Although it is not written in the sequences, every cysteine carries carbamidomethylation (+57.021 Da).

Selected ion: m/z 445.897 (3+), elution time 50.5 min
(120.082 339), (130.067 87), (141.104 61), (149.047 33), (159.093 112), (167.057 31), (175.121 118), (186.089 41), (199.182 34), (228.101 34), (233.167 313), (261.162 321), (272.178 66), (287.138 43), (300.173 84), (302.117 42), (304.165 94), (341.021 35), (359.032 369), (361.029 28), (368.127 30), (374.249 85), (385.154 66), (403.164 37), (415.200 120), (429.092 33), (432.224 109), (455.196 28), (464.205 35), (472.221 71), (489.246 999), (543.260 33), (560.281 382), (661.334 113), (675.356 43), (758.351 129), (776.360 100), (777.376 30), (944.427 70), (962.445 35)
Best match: FLIWDTAGQER
ID confidence: 0.99
Calculated monoisotopic mass: 1334.6619 Da
Intensity explained: 82%
Backbone bonds with an ion: 9 of 10
Measured neutral mass: 1334.669 Da
Order not shown by the fragments: F1-L2
Peaks accounted for:
(120.082 339) imm(F), (130.067 87) unassigned, (141.104 61) unassigned, (149.047 33) unassigned, (159.093 112) imm(W), (167.057 31) unassigned, (175.121 118) y1, (186.089 41) int(GQ), (199.182 34) unassigned, (228.101 34) unassigned, (233.167 313) a2, (261.162 321) b2, (272.178 66) int(IW-CO), (287.138 43) y2-NH3, (300.173 84) int(IW), (302.117 42) int(WD), (304.165 94) y2, (341.021 35) unassigned, (359.032 369) unassigned, (361.029 28) unassigned, (368.127 30) unassigned, (374.249 85) b3, (385.154 66) int(WDT-H2O), (403.164 37) int(WDT), (415.200 120) y3-NH3, (429.092 33) unassigned, (432.224 109) y3, (455.196 28) unassigned, (464.205 35) unassigned, (472.221 71) y4-NH3, (489.246 999) y4, (543.260 33) y5-NH3, (560.281 382) y5, (661.334 113) y6, (675.356 43) b5, (758.351 129) y7-H2O, (776.360 100) y7, (777.376 30) unassigned, (944.427 70) y8-H2O, (962.445 35) y8

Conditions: Species: Homo sapiens. The proteins were cleaved with trypsin. Fragmentation method: HCD.